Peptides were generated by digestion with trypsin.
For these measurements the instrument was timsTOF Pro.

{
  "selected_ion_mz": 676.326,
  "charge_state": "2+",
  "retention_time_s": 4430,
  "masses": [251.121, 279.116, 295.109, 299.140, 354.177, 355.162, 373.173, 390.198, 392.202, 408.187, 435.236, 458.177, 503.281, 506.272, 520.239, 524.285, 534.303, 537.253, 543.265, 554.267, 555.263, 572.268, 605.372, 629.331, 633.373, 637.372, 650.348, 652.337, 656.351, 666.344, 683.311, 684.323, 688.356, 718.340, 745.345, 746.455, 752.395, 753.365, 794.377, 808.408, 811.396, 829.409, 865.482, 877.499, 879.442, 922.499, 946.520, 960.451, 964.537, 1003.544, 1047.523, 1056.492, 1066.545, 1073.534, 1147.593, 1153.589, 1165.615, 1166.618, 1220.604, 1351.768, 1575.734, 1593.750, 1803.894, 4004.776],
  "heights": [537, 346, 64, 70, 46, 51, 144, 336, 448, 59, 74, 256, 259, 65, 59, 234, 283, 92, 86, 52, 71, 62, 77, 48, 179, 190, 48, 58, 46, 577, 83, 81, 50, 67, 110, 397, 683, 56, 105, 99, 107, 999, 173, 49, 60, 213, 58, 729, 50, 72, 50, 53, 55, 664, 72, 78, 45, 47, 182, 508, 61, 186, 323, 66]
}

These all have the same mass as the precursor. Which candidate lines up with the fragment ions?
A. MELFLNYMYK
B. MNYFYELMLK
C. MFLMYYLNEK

Answer: C
The matched b and y ions number 1 for A, 2 for B and 9 for C.

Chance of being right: 0.99
Peak identities:
| m/z | ion |
|---|---|
| 251.121 | a2 |
| 279.116 | b2 |
| 295.109 | int. MY |
| 373.173 | y3-NH3 |
| 390.198 | y3 |
| 392.202 | b3 |
| 458.177 | int. MYY |
| 503.281 | y4 |
| 520.239 | int. YLNE |
| 555.263 | int. FLMY |
| 666.344 | y5 |
| 811.396 | y6-H2O |
| 829.409 | y6 |
| 960.451 | y7 |
| 1073.534 | y8 |
| 1220.604 | y9 |